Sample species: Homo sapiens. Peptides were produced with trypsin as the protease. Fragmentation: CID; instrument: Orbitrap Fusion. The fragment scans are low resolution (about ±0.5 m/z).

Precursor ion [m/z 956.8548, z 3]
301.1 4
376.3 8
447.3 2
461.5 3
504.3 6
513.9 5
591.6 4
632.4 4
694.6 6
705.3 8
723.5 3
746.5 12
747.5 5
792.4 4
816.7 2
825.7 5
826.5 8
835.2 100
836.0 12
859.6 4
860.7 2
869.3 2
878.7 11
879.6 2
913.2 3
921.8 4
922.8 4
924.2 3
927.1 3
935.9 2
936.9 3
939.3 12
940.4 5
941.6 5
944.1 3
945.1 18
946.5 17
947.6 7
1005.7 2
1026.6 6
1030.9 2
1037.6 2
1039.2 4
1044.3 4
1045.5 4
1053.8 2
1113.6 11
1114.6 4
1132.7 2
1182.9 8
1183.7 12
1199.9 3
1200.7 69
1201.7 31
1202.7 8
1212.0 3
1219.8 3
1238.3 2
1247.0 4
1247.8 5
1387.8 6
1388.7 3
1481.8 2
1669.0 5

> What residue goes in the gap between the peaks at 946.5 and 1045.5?
Peak-to-peak difference 99.0; matches valine (V), residue mass 99.1.

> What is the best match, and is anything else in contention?
[TMT6plex]-APPPLSFSSSPPSPASSVSLNQGAK[TMT6plex]
Reliability: almost certain

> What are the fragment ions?
b1 at 301.1 | y1 at 376.3 | y2 at 447.3 | y3 at 504.3 | y4 at 632.4 | y12++ at 694.6 | b5 at 705.3 | y5 at 746.5 | y5 13C at 747.5 | b6 at 792.4 | y15++ at 835.2 | y6 at 859.6 | y6 13C at 860.7 | y16++ at 878.7 | y7 at 946.5 | y7 13C at 947.6 | b19++ at 1005.7 | b8 at 1026.6 | y19++ at 1039.2 | y8 at 1045.5 | b9 at 1113.6 | y9 at 1132.7 | b22++ at 1182.9 | b10 at 1200.7 | b10 13C at 1201.7 | y10 at 1219.8 | y12 at 1387.8 | y12 13C at 1388.7 | b13 at 1481.8 | y15 at 1669.0

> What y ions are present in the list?
y1, y2, y3, y4, y5, y6, y7, y8, y9, y10, y12, y15, y16 and y19.

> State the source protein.
Sickle tail protein homolog (KIAA1217, Q5T5P2), residues 1887 to 1911.